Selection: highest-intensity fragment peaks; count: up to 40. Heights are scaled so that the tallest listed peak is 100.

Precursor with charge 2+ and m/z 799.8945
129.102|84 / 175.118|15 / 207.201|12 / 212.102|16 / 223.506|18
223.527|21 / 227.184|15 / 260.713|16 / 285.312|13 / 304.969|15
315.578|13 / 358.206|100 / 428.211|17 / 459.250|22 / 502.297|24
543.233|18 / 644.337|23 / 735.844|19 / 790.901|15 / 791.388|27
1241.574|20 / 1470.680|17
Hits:
- KPSDDKHFGQTPNK	very likely, 90%
Modifications: none; Formula: C69H107N21O23; Theoretical neutral mass: 1597.7849 Da; Error: -6.5 ppm; Bond coverage: 6 of 13; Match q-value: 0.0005; Source protein: Regulation of nuclear pre-mRNA domain-containing protein 2 (Rprd2, Q6NXI6); Protein positions: 1038-1051; Observed mass: 1597.774 Da
Identified fragments:
129.102,y1-H2O
212.102,int(PN)
358.206,y3
428.211,b4
459.250,y4
543.233,b5
644.337,y6
735.844,y13++
790.901,precursor-H2O++
791.388,precursor-NH3++
1241.574,b11
1470.680,y13

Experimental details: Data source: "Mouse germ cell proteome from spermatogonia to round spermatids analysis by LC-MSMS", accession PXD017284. Organism: Mus musculus. The sample: material: male germ cells; fraction: fraction 1. The peptides result from digestion with trypsin. Setup: Q Exactive HF, HCD.